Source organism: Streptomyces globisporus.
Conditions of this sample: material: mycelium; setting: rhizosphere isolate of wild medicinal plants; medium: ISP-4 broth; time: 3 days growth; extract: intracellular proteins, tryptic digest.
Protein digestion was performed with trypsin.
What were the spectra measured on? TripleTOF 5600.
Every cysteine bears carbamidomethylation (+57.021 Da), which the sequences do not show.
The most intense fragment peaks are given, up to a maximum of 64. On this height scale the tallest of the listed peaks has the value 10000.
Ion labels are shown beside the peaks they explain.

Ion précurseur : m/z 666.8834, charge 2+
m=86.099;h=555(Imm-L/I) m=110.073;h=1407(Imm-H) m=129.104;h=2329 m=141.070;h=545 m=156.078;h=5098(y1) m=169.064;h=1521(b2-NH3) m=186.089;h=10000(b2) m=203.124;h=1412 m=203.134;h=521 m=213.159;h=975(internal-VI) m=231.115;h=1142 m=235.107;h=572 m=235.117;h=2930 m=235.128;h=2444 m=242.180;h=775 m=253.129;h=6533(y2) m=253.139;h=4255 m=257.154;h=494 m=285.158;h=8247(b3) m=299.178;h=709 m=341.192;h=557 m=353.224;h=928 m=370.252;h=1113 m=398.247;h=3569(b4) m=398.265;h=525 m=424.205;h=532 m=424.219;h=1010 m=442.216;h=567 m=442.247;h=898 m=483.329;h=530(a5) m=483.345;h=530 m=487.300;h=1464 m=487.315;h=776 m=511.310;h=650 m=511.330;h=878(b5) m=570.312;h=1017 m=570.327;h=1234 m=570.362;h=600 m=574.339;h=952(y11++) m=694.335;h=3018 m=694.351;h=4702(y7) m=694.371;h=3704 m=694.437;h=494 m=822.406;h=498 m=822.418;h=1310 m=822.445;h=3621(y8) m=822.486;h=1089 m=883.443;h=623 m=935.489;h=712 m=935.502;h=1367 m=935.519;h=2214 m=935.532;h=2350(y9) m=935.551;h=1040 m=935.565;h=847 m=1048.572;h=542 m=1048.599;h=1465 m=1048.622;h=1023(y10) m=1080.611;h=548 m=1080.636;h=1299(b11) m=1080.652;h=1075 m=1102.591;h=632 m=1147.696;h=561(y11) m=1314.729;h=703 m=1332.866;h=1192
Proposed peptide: GQVIIKPGSVTPH - 99%
Modified residues: none
Elemental formula: C60H101N17O17
Mass error: -2.9 ppm
Explained intensity: 50%
Bonds covered: 7 of 12
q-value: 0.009
Protein match: Elongation factor Tu (tuf, A0ABN8UYK9)
Taxon: Streptomyces globisporus
Observed mass: 1331.752 Da
Termini: one end was not made by the enzyme
Order not fixed by the main ion series: G1-Q2, P7-T11